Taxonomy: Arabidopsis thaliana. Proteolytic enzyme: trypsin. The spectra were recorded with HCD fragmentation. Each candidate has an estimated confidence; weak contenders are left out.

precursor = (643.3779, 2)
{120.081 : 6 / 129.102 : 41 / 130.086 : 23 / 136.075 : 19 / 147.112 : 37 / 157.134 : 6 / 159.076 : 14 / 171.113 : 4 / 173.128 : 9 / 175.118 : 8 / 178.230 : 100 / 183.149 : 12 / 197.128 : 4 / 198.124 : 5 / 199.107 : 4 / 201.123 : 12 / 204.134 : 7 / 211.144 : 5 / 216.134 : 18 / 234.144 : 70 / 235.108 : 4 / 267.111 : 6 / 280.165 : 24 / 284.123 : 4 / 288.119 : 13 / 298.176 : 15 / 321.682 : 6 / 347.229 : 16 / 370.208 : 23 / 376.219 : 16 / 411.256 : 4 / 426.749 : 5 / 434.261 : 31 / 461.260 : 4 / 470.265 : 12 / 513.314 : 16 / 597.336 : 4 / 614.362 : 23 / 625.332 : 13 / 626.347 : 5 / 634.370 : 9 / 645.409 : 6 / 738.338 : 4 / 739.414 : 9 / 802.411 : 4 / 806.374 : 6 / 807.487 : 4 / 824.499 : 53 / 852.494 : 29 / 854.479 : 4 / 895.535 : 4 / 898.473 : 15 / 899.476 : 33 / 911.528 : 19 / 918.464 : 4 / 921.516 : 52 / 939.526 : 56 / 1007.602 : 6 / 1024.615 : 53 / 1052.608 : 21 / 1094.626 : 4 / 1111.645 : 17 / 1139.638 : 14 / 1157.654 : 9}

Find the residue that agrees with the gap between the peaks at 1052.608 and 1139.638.
The observed gap, 87.030, agrees with the residue mass of serine (S), 87.032.

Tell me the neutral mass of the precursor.
Evaluating 2 × (m/z − 1.00728) gives 1284.741 Da.

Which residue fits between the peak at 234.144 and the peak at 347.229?
They sit 113.085 apart, and that matches leucine or isoleucine (L/I) (residue mass 113.084).

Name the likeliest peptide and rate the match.
  RVVSAEPISLSK (99%)

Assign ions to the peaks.
129.102 is y1-H2O+, 130.086 is y1-NH3+, 147.112 is y1+, 159.076 is internal SA, 173.128 is internal IS-CO, 183.149 is internal PI-CO, 201.123 is internal IS, 211.144 is internal PI, 216.134 is y2-H2O+, 234.144 is y2+, 280.165 is internal PIS-H2O, 288.119 is internal SAE, 298.176 is internal PIS, 321.682 is b6++, 347.229 is y3+, 370.208 is b7++, 426.749 is b8++, 434.261 is y4+, 461.260 is b9-H2O++, 470.265 is b9++, 513.314 is b5+, 625.332 is b6-NH3+, 634.370 is prec-H2O++, 739.414 is b7+, 824.499 is a8+, 852.494 is b8+, 911.528 is a9+, 921.516 is b9-H2O+, 939.526 is b9+, 1024.615 is a10+, 1052.608 is b10+, 1111.645 is y11-H2O+, 1139.638 is b11+